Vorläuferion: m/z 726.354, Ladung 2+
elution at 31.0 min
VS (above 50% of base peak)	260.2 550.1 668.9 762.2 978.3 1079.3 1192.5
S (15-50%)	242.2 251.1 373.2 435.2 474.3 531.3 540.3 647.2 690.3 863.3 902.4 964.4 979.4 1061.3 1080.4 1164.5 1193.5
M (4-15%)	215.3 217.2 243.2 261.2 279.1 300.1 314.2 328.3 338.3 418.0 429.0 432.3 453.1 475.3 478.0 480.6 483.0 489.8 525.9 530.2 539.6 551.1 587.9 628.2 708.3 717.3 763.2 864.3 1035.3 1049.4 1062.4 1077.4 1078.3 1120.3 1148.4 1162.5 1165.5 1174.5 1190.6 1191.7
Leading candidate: DYRDPDTDTLLK (confidence 99%)
Backbone bonds with an ion: 10 of 11
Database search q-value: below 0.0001
From protein: HTH-type transcriptional regulator ImmR (immR, P96631)
Neutral mass: 1450.693 Da
Matched peaks:
| m/z | ion |
|---|---|
| 260.2 | y2 |
| 668.9 | y11^2 |
| 978.3 | b8 |
| 1079.3 | b9 |
| 550.1 | b4 |
| 762.2 | b6 |
| 1192.5 | b10 |
| 474.3 | y4 |
| 1061.3 | b9-18 |
| 863.3 | b7 |
| 435.2 | b3 |
| 540.3 | b9^2 |
| 251.1 | a2 |
| 1080.4 | b9 iso1 |
| 902.4 | y8 |
| 979.4 | b8 iso1 |
| 1193.5 | b10 iso1 |
| 647.2 | b5 |
| 242.2 | y2-18 |
| 690.3 | y6 |
| 373.2 | y3 |
| 489.8 | b8^2 |
| 432.3 | b7^2 |
| 864.3 | b7 iso1 |
| 717.3 | p-18^2 |
| 763.2 | b6 iso1 |
| 551.1 | b4 iso1 |
| 279.1 | b2 |
| 475.3 | y4 iso1 |

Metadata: The biological material was derived from Bacillus subtilis subsp. subtilis NCIB 3610 = ATCC 6051 = DSM 10. Experimental condition: strain: NCIB 3610; material: pellicle biofilm cells; time: 28 h. Protein digestion was performed with trypsin. The peptide ions were fragmented by HCD. Fragment tolerance: 0.5 m/z.